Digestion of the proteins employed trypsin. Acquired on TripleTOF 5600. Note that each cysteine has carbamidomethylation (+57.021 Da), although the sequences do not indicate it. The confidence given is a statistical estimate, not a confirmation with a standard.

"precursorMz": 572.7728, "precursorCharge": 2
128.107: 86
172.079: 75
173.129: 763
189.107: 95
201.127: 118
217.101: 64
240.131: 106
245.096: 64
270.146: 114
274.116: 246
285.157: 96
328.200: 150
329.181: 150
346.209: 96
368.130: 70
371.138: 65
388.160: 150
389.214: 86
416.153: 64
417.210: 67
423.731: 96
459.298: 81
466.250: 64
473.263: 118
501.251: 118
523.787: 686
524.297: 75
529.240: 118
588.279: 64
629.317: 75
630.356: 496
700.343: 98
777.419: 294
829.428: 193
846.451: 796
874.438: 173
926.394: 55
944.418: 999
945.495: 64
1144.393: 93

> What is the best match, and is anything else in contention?
* TVS[+79.9663]FGNLQAK - 0.99

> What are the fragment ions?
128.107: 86 ?
172.079: 75 ?
173.129: 763 a2
189.107: 95 ?
201.127: 118 b2
217.101: 64 ?
240.131: 106 ?
245.096: 64 ?
270.146: 114 b3-H3PO4
274.116: 246 ?
285.157: 96 internal GNL
328.200: 150 y3-H2O
329.181: 150 y3-NH3
346.209: 96 y3
368.130: 70 ?
371.138: 65 ?
388.160: 150 ?
389.214: 86 y7²⁺
416.153: 64 ?
417.210: 67 b4-H3PO4
423.731: 96 y8-H3PO4²⁺
459.298: 81 y4
466.250: 64 ?
473.263: 118 y9-H3PO4²⁺
501.251: 118 ?
523.787: 686 p-H3PO4²⁺
524.297: 75 ?
529.240: 118 ?
588.279: 64 b6-H3PO4
629.317: 75 ?
630.356: 496 y6
700.343: 98 ?
777.419: 294 y7
829.428: 193 b8-H3PO4
846.451: 796 y8-H3PO4
874.438: 173 ?
926.394: 55 ?
944.418: 999 y8
945.495: 64 ?
1144.393: 93 ?

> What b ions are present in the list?
b2.